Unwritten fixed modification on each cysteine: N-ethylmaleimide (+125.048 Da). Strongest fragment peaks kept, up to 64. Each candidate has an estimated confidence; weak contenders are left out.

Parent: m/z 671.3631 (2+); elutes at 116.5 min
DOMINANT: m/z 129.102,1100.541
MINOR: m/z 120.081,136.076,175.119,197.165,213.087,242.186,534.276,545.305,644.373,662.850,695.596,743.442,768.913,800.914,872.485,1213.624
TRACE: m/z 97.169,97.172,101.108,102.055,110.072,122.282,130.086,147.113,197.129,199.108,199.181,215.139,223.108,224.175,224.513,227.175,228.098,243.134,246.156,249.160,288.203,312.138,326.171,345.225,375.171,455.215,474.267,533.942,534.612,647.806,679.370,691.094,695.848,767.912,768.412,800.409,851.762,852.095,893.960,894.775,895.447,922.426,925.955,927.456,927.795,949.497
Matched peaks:
- 175.12: y1
- 246.16: y2
- 345.23: y3
- 474.27: y4
- 545.31: y5
- 644.37: y6
- 743.44: y7
- 872.49: y8
- 1100.54: y9
- 1213.62: y10
- 242.19: b2
- 224.18: b2-H2O
- 101.11: a1
- 662.85: prec-NH3++
- 102.06: Imm-E
Top hit: KICEVVAEVAR
P(correct): 99%
Mods: only the fixed ones | Theoretical neutral mass: 1340.7122 Da | Error: -0.4 ppm | Share of listed intensity explained: 36% | Backbone bonds with an ion: 10 of 10 | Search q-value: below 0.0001 | Protein match: FI07923p (Karybeta3, Q9VN44) | Residues: 105-115 | Species: Drosophila melanogaster | Residues whose order the peaks leave open: none

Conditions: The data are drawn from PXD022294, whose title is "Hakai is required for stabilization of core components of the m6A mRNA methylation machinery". Organism: Drosophila melanogaster. Sample details: strain: S2R+; material: cells; genotype: control knockdown (lacZ dsRNA). Digestion protease: trypsin. Note that the data were acquired on Q Exactive Plus with HCD fragmentation.